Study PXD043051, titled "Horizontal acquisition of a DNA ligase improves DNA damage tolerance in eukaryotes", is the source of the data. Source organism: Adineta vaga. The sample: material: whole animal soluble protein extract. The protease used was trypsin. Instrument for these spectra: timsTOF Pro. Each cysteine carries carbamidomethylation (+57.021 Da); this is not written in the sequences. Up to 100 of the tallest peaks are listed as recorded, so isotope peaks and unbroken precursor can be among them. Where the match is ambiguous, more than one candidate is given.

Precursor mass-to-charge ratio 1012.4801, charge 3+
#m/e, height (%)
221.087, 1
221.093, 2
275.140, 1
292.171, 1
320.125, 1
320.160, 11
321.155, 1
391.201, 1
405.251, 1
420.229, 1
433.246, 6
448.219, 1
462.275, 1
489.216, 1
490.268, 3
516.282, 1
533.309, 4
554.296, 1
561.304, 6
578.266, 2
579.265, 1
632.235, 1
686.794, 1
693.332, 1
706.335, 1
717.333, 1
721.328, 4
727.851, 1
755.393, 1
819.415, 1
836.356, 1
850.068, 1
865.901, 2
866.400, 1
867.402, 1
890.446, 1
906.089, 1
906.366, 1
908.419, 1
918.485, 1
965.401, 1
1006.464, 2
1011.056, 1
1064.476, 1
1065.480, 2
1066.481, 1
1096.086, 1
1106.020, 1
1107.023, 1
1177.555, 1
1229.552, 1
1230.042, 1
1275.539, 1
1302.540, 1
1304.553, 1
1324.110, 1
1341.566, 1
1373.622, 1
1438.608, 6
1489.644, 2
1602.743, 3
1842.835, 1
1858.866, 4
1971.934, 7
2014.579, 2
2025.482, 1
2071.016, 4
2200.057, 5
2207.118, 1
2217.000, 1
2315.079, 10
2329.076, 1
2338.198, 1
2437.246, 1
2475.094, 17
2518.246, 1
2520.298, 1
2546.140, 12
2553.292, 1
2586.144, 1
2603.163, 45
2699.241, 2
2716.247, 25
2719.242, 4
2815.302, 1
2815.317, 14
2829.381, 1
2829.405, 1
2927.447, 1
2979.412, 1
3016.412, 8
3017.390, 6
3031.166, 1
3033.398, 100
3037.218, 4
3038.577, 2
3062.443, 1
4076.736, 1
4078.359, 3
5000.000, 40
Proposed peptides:
1) GYVLGACDEVLQQLDDHTMALQGMAGSR (confident, 99%)
Modifications: only the fixed ones; Elemental formula: C126H203N37O44S3; Calculated mass: 3034.3947 Da; Error: +7.8 ppm; Bond coverage: 17 of 27; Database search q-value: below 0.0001; Residues whose order the peaks leave open: G1-Y2, D15-M19, G23-R28
Identified fragments: b2 = 221.093, a3 = 292.171, b3 = 320.160, a4 = 405.251, b4 = 433.246, a5 = 462.275, b5 = 490.268, a6 = 533.309, b6 = 561.304, y6 = 578.266, y6 13C = 579.265, y7 = 706.335, b7 = 721.328, y8 = 819.415, b8 = 836.356, y16²⁺ = 865.901, y16²⁺ 13C = 866.400, y9 = 890.446, y25³⁺ = 906.089, b9 = 965.401, parent-H2O³⁺ = 1006.464, b10 = 1064.476, b11 = 1177.555, b22²⁺ = 1229.552, y14 = 1489.644, y15 = 1602.743, y17 = 1858.866, y18 = 1971.934, y19 = 2071.016, y20 = 2200.057, b20 = 2217.000, y21 = 2315.079, y22 = 2475.094, y23 = 2546.140, y24-NH3 = 2586.144, y24 = 2603.163, b25-H2O = 2699.241, y25 = 2716.247, y26 = 2815.317